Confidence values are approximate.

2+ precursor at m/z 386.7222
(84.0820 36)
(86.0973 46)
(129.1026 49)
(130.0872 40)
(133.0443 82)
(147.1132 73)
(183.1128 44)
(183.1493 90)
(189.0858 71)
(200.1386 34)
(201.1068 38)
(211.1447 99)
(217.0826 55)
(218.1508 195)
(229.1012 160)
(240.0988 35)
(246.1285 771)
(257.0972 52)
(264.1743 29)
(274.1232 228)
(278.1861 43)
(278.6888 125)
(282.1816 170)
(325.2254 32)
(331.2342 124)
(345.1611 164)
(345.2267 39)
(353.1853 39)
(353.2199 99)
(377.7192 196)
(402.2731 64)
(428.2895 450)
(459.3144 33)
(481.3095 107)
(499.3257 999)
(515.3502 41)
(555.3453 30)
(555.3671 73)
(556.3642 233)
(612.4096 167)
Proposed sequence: MAAAPALK, probability 80% or SAWPLAK, probability 15%
The evidence is split between these peptides.
Assigned peaks (best match): y5+ = 499.3257; a3+ = 246.1285; y4+ = 428.2895; b3+ = 274.1232; precursor-H2O++ = 377.7192; internal-PAL = 282.1816; b4+ = 345.1611; y3+ = 331.2342; internal-APAL = 353.2199; y1+ = 147.1132; y1-H2O+ = 129.1026; imm. L/I = 86.0973; y1-NH3+ = 130.0872; imm. K-NH3 = 84.0820

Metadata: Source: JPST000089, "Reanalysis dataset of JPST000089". Taxonomy: Homo sapiens. Peptides were identified with three search engines combined by a search-engine-independent score at 1% false discovery rate. Runs appear to be repeated analyses of one cell line without experimental groups. Recorded for this sample: strain: TIG-120; material: dermal fibroblast cells. Protein cleavage by trypsin. Instrument for these spectra: TripleTOF 5600.